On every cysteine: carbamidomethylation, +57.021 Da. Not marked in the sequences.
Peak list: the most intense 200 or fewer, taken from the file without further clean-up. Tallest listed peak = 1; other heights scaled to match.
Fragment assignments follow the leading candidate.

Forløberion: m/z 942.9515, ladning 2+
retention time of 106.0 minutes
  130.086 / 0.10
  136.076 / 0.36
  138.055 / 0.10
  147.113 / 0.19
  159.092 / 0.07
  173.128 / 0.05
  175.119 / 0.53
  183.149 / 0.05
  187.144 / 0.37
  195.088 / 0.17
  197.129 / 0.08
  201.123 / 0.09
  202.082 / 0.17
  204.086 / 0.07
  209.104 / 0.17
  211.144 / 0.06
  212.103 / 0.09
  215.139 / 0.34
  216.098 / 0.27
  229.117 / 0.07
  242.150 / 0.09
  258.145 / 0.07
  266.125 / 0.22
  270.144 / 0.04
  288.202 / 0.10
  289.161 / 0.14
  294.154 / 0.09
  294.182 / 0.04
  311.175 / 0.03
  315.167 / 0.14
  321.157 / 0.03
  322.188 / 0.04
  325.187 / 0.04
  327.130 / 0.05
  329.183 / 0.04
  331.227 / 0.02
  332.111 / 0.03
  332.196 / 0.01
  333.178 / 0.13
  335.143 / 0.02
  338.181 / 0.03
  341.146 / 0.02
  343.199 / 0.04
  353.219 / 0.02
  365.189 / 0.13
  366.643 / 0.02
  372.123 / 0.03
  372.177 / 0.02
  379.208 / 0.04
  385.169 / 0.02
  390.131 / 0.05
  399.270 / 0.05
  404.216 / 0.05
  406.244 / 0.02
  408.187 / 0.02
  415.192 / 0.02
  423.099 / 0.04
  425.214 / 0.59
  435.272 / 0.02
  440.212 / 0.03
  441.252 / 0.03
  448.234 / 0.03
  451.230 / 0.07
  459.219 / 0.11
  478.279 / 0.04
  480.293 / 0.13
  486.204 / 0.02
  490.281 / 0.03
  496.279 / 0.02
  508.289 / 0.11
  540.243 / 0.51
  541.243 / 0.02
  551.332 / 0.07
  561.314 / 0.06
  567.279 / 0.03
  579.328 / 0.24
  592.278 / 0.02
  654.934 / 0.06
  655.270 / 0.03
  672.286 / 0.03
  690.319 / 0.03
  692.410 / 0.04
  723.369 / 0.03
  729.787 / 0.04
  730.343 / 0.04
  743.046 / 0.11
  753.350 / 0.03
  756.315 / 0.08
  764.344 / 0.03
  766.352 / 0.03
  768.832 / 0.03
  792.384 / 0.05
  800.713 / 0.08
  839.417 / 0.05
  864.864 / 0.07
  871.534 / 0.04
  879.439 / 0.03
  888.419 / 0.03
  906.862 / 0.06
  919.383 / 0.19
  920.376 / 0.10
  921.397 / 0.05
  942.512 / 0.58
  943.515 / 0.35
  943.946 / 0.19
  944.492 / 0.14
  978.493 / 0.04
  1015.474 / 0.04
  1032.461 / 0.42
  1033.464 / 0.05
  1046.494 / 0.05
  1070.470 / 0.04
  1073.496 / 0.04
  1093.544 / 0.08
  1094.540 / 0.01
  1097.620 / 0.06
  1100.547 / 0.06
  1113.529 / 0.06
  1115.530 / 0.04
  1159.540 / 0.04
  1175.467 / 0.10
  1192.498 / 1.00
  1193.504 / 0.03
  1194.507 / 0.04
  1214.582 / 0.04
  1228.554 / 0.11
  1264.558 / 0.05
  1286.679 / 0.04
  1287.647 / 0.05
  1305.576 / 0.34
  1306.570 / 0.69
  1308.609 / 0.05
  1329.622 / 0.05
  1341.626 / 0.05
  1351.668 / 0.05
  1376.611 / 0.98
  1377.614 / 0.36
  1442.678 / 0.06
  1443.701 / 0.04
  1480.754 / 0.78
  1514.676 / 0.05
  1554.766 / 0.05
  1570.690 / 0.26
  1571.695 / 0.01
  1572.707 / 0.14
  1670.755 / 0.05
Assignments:
y9 1192.50
y11 1376.61
y10 iso1 1306.57
y3 425.21
y1 175.12
y4 540.24
y8 1032.46
a2 187.14
Y immonium 136.08
y11 iso1 1377.61
b2 215.14
y10 1305.58
y13 1570.69
b6 579.33
int. GHA 266.13
y7 919.38
int. HA 209.10
int. GH 195.09
a5 480.29
b5 508.29
y9-NH3 1175.47
int. VGH 294.15
y6 756.32
b2-H2O 197.13
a6 551.33
b6-H2O 561.31
y8 iso1 1033.46
int. HAI 322.19
b7 692.41
y9 iso2 1194.51
int. GHAI 379.21
b13(2+) 730.34
y2 338.18
y2-NH3 321.16
y9 iso1 1193.50
b5-H2O 490.28
y5 655.27
int. TDD 332.11
b4-H2O 353.22
y4 iso1 541.24
y3-NH3 408.19
y13 iso1 1571.70
Interpretation: TLVGHAICLYTDDSYR isolated at M+1
Confidence: strong
Chemical formula: C82H126N22O27S | Monoisotopic mass: 1882.8883 Da | Explained intensity: 54% | Bonds covered: 13 of 15 | Order not shown by the fragments: T1-L2, G4-H5

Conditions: Organism(s): Schistosoma mansoni. Sample conditions: material: male head; time: adult, 45 days after mouse infection; sex: male. The digestion used trypsin.